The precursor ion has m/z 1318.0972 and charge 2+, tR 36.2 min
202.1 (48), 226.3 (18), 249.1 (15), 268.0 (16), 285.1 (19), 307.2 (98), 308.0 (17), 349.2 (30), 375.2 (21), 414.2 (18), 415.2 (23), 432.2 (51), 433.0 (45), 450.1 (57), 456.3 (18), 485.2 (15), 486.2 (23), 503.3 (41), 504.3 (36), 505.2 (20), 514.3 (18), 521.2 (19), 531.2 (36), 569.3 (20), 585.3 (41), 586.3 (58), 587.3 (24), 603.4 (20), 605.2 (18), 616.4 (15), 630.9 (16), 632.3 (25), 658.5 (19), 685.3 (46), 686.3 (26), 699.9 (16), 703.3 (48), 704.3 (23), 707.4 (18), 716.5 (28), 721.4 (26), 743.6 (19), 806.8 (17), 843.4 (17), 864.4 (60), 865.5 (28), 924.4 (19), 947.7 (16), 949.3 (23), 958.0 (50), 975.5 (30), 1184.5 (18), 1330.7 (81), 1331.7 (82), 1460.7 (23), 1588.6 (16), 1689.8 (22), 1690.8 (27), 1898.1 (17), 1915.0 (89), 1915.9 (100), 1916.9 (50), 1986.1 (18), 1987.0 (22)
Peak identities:
mz,ion
375.2,y3
504.3,y4
603.4,y5
975.5,y8
1330.7,y11
1588.6,y13
1689.8,y14
1915.0,y16
958.0,y16(2+)
1986.1,y17
202.1,b2
349.2,b3
450.1,b4
721.4,b7
486.2,y4-H2O
843.4,y7-H2O
432.2,b4-H2O
531.2,b5-H2O
632.3,b6-H2O
703.3,b7-H2O
1331.7,y11 13C
1690.8,y14 13C
1915.9,y16 13C
1987.0,y17 13C
Putative peptide: SNFTVTAPQTEEPEENEEVELDK
Match probability: 99%
Other candidates: none found
Elemental formula: C111H171N27O47; Calculated mass: 2634.1821 Da; Bond coverage: 12 of 22; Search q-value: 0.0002; Source protein: Protein RecA (recA, B8I7D2); Organism: Ruminiclostridium cellulolyticum

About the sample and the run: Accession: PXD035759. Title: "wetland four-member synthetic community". Experimental condition: organism: Ruminiclostridium cellulolyticum + Desulfovibrio vulgaris + Methanospirillum hungatei + Methanosaeta concilii; strain: H10 + Hildenborough + JF-1 + GP6; material: cells (quad-culture cell pellet); medium: modified VM medium with 10 g/L cellulose. The protease used was trypsin. Instrument: LTQ Orbitrap Elite, HCD. Low-resolution MS/MS; allow 0.5 m/z on fragment masses.